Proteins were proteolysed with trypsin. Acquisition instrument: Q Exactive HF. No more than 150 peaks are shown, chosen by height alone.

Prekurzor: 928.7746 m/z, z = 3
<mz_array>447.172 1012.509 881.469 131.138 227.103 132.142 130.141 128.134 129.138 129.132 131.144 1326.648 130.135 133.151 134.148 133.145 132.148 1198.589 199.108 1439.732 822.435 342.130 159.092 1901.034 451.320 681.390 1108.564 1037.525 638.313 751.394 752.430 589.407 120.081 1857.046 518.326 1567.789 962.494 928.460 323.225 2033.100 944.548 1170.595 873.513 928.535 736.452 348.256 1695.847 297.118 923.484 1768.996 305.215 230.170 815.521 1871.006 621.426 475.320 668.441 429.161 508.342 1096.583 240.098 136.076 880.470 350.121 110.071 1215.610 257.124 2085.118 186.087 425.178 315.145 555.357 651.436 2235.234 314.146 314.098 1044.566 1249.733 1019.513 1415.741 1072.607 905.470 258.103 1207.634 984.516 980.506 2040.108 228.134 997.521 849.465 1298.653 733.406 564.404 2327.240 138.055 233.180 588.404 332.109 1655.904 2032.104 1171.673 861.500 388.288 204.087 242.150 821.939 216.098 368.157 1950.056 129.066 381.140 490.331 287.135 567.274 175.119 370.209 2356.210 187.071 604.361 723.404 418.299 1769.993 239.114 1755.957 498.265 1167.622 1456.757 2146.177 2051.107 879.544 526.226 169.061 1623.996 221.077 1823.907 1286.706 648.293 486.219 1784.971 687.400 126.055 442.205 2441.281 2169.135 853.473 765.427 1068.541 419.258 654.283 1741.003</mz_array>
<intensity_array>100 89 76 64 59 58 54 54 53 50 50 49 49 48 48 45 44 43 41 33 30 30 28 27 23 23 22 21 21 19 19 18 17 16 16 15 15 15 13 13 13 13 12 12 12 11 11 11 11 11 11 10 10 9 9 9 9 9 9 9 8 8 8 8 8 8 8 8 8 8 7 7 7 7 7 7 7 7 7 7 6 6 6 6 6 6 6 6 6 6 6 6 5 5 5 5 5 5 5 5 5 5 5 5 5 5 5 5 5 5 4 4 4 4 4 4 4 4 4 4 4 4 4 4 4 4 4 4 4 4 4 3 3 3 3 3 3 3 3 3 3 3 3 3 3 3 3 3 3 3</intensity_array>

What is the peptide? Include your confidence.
{"(+304.21)-GGVYAEMWQLQQQGQETVPEDS": 0.99}

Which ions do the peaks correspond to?
mz,ion
221.077,y2
350.121,y3
447.172,y4
419.258,b2
518.326,b3
681.390,b4
752.430,b5
881.469,b6
1012.509,b7
1198.589,b8
1326.648,b9
1439.732,b10
1567.789,b11
1695.847,b12
1823.907,b13
332.109,y3-18
429.161,y4-18
490.331,a3
853.473,a6
984.516,a7
1170.595,a8
1298.653,a9
314.146,int QQG
342.130,int PED
370.209,int QLQ
442.205,int QQQG
498.265,int QLQQ
136.076,immonium Y
159.092,immonium W
305.215,cleaved tag
128.134,reporter ion
129.132,reporter ion
129.138,reporter ion
130.135,reporter ion
130.141,reporter ion
131.138,reporter ion
131.144,reporter ion
132.142,reporter ion
132.148,reporter ion
133.145,reporter ion
133.151,reporter ion
134.148,reporter ion

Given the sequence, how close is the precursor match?
Theoretical m/z 928.7750; mass error -0.5 ppm.

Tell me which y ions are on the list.
y2, y3 and y4.

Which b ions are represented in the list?
b2, b3, b4, b5, b6, b7, b8, b9, b10, b11, b12 and b13.

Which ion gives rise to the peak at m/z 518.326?
m/z 518.326, ion b3, the first 3 residues (GGV), charge 1+.